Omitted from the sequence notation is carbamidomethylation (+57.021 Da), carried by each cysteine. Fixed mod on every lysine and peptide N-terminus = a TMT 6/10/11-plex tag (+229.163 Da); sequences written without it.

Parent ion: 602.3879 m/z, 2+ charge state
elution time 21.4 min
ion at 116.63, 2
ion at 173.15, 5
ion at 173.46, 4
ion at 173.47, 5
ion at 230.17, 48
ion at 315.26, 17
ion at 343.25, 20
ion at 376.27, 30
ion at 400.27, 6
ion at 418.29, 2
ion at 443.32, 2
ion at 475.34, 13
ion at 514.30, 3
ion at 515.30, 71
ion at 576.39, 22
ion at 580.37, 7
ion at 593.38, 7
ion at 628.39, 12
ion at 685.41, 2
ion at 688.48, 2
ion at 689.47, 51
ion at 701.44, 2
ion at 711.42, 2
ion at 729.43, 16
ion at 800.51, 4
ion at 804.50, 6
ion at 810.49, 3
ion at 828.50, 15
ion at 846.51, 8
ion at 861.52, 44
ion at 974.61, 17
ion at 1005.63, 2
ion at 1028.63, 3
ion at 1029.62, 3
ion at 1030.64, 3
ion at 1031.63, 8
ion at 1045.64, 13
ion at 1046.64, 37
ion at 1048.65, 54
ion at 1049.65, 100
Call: IGDITVK, probability 0.99
PTMs: only the fixed ones | Molecular formula: C49[13C]8H100N10[15N]2O15 | Calculated monoisotopic mass: 1202.7640 Da | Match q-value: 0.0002 | From protein: Aspartic-type endopeptidase-like protein (CTHT_0016370, G0S288) | Precursor neutral mass: 1202.761 Da
Fragment ions:
376.27: y1
475.34: y2
576.39: y3
689.47: y4
804.50: y5
861.52: y6
343.25: b1
400.27: b2
515.30: b3
628.39: b4
729.43: b5
828.50: b6
711.42: b5-H2O
810.49: b6-H2O
315.26: a1
701.44: a5
800.51: a6
593.38: parent-H2O^2
230.17: intact tag

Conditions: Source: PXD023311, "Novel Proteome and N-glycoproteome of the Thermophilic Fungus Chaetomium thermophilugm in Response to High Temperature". Organism of origin: Thermochaetoides thermophila. The study asks how the thermophilic fungus Chaetomium thermophilum adapts to high temperature. Mycelia grown for 3 days at the minimum, optimum and maximum growth temperatures (30, 50 and 55 °C) were compared by TMT-labelled quantitative proteomics and HILIC-enriched N-glycoproteomics. Experimental condition: strain: CGMCC 3.17990; material: mycelium; medium: CCM medium; time: 3 days growth; temperature: 30, 50 and 55 °C mixed in one TMT set; fraction: 10. Proteins were proteolysed with trypsin. The instrument was Q Exactive Plus, and the fragmentation method was HCD.